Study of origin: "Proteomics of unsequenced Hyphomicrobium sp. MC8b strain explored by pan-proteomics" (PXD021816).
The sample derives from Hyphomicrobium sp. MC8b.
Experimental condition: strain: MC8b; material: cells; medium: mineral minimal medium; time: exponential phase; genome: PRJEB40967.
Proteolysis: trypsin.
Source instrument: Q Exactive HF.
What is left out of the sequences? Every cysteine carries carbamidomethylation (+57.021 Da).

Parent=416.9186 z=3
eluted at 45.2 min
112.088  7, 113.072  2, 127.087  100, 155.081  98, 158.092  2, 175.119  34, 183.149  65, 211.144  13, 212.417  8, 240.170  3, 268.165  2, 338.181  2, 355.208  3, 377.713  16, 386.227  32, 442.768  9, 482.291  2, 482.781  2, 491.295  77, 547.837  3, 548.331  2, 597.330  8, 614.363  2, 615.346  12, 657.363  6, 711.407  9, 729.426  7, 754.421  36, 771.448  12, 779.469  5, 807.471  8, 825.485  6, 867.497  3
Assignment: GPIPLPTRIER
Match confidence: 99%
Formula: C56H97N17O15
Mass error: -0.8 ppm
Explained intensity: 88%
Backbone bonds with an ion: 5 of 10
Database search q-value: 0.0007
Protein match: Small ribosomal subunit protein uS10 (rpsJ, A0A1I7NCV4)
Protein positions: 38-48
Precursor neutral mass: 1247.734 Da
Peak annotations:
- 112.088: immonium R-NH3
- 127.087: a2
- 155.081: b2
- 158.092: y1-NH3
- 175.119: y1
- 183.149: int(PI-CO)
- 211.144: int(PI)
- 240.170: a3
- 268.165: b3
- 355.208: int(PTR)
- 377.713: y6-NH3(2+)
- 386.227: y6(2+)
- 442.768: y7(2+)
- 482.291: y8-H2O(2+)
- 482.781: y8-NH3(2+)
- 491.295: y8(2+)
- 547.837: y9(2+)
- 657.363: y5-NH3
- 754.421: y6-NH3
- 771.448: y6
- 867.497: y7-NH3